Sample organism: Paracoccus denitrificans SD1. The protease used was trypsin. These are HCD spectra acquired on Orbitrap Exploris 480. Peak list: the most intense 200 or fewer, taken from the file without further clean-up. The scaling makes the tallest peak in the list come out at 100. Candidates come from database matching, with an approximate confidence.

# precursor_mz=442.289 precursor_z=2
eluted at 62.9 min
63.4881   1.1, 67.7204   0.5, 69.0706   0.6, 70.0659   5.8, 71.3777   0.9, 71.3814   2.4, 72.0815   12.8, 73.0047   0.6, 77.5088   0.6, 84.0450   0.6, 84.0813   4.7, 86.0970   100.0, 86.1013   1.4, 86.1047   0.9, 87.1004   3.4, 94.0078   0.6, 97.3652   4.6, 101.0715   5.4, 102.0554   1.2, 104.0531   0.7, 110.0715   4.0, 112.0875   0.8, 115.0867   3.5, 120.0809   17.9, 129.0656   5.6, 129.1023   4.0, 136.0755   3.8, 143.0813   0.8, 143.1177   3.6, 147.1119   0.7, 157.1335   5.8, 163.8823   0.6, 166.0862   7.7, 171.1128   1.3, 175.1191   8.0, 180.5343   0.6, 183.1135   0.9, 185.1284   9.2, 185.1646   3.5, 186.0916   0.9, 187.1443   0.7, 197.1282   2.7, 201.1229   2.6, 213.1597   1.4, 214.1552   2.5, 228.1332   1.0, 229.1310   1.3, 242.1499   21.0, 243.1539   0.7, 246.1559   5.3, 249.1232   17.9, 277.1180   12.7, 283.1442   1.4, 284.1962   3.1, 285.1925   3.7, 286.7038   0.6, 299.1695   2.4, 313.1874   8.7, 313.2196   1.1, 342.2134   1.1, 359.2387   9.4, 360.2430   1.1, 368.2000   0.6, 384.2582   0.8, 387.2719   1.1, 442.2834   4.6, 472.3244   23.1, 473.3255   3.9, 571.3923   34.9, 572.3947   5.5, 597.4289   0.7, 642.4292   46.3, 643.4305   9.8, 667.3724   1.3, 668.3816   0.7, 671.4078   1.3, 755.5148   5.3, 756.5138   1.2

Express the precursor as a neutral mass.
882.563 Da. Working: subtract the proton mass 1.00728 from the m/z, then multiply by 2.

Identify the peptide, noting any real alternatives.
GAIAVLLAR
Assignment confidence: 99%

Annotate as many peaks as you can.
72.08 (imm. V); 86.10 (imm. L/I); 87.10 (imm. L/I iso1); 101.07 (a2); 112.09 (imm. R-17); 129.07 (b2); 143.12 (int(AV-28)); 157.13 (int(AI-28)); 171.11 (int(AV)); 175.12 (y1); 185.13 (int(AI)); 185.16 (int(VL-28)); 213.16 (int(VL)); 214.16 (a3); 229.13 (y2-17); 242.15 (b3); 243.15 (b3 iso1); 246.16 (y2); 284.20 (int(IAV)); 285.19 (a4); 313.19 (b4); 342.21 (y3-17); 359.24 (y3); 360.24 (y3 iso1); 472.32 (y4); 473.33 (y4 iso1); 571.39 (y5); 572.39 (y5 iso1); 642.43 (y6); 643.43 (y6 iso1); 755.51 (y7); 756.51 (y7 iso1)